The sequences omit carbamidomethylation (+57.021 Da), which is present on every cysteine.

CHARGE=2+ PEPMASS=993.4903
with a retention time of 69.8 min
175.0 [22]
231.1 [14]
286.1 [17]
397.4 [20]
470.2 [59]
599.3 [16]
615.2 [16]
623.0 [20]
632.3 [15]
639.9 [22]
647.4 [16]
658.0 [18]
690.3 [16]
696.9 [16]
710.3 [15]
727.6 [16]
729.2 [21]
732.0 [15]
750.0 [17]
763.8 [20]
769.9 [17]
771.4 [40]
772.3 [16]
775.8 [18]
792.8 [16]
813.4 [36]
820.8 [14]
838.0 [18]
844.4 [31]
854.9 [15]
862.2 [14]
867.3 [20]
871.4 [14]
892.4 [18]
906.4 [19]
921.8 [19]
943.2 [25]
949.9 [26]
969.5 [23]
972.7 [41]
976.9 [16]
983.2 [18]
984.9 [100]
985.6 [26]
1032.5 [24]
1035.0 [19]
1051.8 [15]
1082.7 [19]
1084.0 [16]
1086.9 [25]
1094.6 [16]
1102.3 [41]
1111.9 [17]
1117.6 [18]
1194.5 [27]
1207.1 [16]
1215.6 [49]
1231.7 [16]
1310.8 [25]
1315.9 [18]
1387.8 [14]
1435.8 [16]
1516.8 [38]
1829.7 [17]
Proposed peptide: RVVDEGDFFEIQAAYAR, 0.99
Modified residues: none
Chemical formula: C89H132N24O28
Precursor mass error: +0.9 ppm
Intensity explained: 30%
Cleavages seen: 6 of 16
Measured neutral mass: 1984.966 Da
Residues whose order the peaks leave open: R1-D4, G6-D7, F8-E10, I11-Q12, A13-A16
Ions assigned: 984.9 = p-18^2, 470.2 = b4, 1215.6 = y10, 771.4 = b7, 1516.8 = y13, 1194.5 = b10, 175.0 = y1, 906.4 = b16^2 or y16-18^2, 750.0 = y13-18^2, 1435.8 = b12, 772.3 = b7 isotope, 599.3 = b5, 1387.8 = y12

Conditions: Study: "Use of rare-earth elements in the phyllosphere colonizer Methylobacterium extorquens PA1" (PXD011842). Species of origin: Methylorubrum extorquens PA1. The sample: strain: PA1; material: bacterial cells. Peptides were generated by digestion with trypsin. The instrument in this experiment was Orbitrap Fusion; ions were fragmented by HCD. MS2 resolution: low (0.5 m/z tolerance).